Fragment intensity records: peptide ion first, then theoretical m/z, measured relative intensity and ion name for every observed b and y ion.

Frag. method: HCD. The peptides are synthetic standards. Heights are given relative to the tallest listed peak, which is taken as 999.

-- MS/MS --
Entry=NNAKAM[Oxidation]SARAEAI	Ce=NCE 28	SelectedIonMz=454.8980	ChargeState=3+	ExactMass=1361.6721
mass/charge, Relative intensity, label
132.102, 819, y(1)+
203.139, 240, y(2)+
229.093, 240, b(2)+
300.130, 90, b(3)+
367.169, 40, b(7)++
402.687, 20, b(8)++
428.225, 70, b(4)+
468.234, 30, y(9)++
480.738, 30, b(9)++
499.262, 40, b(5)+
516.256, 40, b(10)++
532.282, 310, y(10)++
567.800, 999, y(11)++
580.777, 340, b(11)++
616.296, 649, b(12)++
624.822, 509, y(12)++
717.389, 150, y(7)+
733.330, 140, b(7)+
804.367, 140, b(8)+
864.424, 50, y(8)+
935.461, 130, y(9)+

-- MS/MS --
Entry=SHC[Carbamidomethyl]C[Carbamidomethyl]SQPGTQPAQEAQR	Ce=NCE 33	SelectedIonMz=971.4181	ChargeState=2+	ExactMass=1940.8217
mass/charge, Relative intensity, label
175.119, 70, y(1)+
225.098, 509, b(2)+
303.178, 20, y(2)+
374.215, 110, y(3)+
385.129, 280, b(3)+
503.257, 90, y(4)+
545.159, 170, b(4)+
591.797, 20, y(11)++
631.316, 50, y(5)+
632.192, 90, b(5)+
702.353, 20, y(6)+
760.250, 390, b(6)+
799.406, 539, y(7)+
927.464, 90, y(8)+
927.902, 60, y(16)++
1015.372, 30, b(9)+
1028.512, 60, y(9)+
1085.533, 80, y(10)+
1143.431, 100, b(10)+
1182.586, 999, y(11)+
1310.645, 50, y(12)+
1397.677, 70, y(13)+
1557.707, 30, y(14)+

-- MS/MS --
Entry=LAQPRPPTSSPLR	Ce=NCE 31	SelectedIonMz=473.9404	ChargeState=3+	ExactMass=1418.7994
mass/charge, Relative intensity, label
175.119, 70, y(1)+
185.128, 90, b(2)+
193.132, 10, y(3)++
313.187, 20, b(3)+
385.256, 40, y(3)+
427.740, 50, y(8)++
472.288, 20, y(4)+
505.791, 30, y(9)++
554.317, 999, y(10)++
559.320, 50, y(5)+
618.346, 480, y(11)++
653.865, 500, y(12)++
660.367, 20, y(6)+
757.420, 20, y(7)+
854.473, 180, y(8)+

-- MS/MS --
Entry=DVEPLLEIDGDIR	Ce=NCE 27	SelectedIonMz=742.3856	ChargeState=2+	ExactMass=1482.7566
mass/charge, Relative intensity, label
175.119, 130, y(1)+
215.103, 420, b(2)+
288.203, 410, y(2)+
344.145, 100, b(3)+
441.198, 90, b(4)+
460.251, 140, y(4)+
554.282, 80, b(5)+
570.817, 999, y(10)++
575.278, 180, y(5)+
635.338, 50, y(11)++
667.366, 80, b(6)+
688.362, 360, y(6)+
796.409, 50, b(7)+
817.405, 609, y(7)+
930.489, 539, y(8)+
1043.573, 120, y(9)+
1140.626, 959, y(10)+
1269.668, 130, y(11)+